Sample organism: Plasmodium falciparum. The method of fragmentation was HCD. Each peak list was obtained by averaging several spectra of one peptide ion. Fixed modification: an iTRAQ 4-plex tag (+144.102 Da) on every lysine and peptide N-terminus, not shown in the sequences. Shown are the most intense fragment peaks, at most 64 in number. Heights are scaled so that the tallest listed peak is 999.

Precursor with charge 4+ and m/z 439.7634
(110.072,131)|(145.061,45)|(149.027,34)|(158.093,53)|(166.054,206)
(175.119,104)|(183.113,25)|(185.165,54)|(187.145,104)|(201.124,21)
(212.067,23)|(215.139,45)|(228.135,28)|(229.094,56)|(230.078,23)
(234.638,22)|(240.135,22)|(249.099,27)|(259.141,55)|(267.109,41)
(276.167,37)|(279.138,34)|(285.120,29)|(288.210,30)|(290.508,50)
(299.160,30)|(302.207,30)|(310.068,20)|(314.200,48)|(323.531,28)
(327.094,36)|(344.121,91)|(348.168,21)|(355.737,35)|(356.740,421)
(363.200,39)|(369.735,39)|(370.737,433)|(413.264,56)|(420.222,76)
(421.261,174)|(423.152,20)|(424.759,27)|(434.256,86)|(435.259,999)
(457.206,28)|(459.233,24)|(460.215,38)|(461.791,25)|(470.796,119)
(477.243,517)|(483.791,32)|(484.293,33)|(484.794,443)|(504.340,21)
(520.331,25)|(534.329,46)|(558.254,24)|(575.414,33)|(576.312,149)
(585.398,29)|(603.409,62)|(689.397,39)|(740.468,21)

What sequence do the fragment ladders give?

In neutral form, the 4+ precursor at m/z 439.7634 has a mass of 1755.024 Da.

For the y series, read from the C-terminus and start from water plus a proton (19.018):
y1 175.119: +156.101 = R
y2 276.167: +101.048 = T
y3 363.200: +87.033 = S
y4 420.222: +57.022 = G
y5 477.243: +57.021 = G
y6 576.312: +99.069 = V
y7 689.397: +113.085 = L/I
Between the last y ion and the whole peptide (MH+): 1066.63 = a gap of unknown composition

b series | from N-terminus | start H+ (1.007):
b2 504.340: +503.333 = a gap, perhaps K(+144.10) + S, after taking off the terminal +144.10
b3 603.409: +99.069 = V
b4 740.468: +137.059 = H

From b 740.468, y 689.397 and the neutral mass: 327.17 = a gap of unknown composition

So far the sequence reads (503.333 Da)VH(327.17 Da)LVGGSTR, with masses in place of the unread parts. Leu and Ile weigh the same, so both are written L.

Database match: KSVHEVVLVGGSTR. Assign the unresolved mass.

503.333: (itraq4)-K(itraq4)S, 503.331 by calculation
327.17: EVV, 327.179 by calculation
The peptide's calculated mass is 1755.025 Da.

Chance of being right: 0.99
Fragment assignments:
mz,ion
110.072,immonium H
145.061,internal GS
158.093,y1-NH3
175.119,y1
249.099,internal HE-H2O
259.141,y2-NH3
267.109,internal HE
276.167,y2
290.508,b5+++
302.207,b3++
323.531,b6+++
363.200,y3
370.737,b4++
420.222,y4
435.259,b5++
459.233,y5-H2O
460.215,y5-NH3
477.243,y5
484.794,b6++
504.340,b2
534.329,b7++
575.414,a3
576.312,y6
585.398,b3-H2O
603.409,b3
689.397,y7
740.468,b4